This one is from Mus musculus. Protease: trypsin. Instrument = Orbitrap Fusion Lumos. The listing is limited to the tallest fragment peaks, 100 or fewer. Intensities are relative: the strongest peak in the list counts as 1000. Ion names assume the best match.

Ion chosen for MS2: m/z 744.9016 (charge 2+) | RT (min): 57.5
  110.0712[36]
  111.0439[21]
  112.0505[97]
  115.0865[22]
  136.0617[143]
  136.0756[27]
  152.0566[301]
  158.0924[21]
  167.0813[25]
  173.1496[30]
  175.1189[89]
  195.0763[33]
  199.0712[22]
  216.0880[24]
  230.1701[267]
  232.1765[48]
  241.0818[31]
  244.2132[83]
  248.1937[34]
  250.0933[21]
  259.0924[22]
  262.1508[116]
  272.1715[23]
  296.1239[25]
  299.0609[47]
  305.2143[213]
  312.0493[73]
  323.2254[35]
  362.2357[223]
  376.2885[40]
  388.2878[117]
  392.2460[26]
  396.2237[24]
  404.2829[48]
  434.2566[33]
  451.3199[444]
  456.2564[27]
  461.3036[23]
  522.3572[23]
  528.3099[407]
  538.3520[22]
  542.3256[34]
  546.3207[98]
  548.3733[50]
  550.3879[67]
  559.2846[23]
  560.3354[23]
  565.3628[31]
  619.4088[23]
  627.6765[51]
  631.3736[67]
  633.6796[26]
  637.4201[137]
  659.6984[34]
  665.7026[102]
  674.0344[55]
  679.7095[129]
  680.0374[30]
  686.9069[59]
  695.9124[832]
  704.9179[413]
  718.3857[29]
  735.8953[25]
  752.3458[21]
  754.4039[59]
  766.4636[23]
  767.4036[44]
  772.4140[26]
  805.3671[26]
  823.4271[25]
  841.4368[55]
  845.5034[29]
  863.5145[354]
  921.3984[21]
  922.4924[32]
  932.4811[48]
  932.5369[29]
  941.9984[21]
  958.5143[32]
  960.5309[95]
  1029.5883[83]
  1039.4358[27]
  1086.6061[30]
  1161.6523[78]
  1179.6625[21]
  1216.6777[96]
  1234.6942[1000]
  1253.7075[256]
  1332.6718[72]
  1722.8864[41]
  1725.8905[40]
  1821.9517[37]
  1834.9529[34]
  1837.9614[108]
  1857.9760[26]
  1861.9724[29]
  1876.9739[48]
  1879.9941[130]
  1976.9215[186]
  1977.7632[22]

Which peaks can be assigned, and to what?
451.3199,y1+
550.3879,y2+
637.4201,y3+
766.4636,y4+
863.5145,y5+
362.2357,b1+
619.4088,y3-H2O+
845.5034,y5-H2O+
932.5369,y6-H3PO4+
1029.5883,y7-H3PO4+
528.3099,b3-H3PO4+
754.4039,b5-H3PO4+
841.4368,b6-H3PO4+
921.3984,b6-H2O+
695.9124,p-H3PO4++
735.8953,p-H2O++
305.2143,cleaved tag

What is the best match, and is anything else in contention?
#1 (+304.21)-GPS(+79.97)PESVK(+304.21)	almost certain

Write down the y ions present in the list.
y1, y2, y3, y4 and y5.

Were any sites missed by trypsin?
The peptide contains none.

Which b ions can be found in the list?
b1.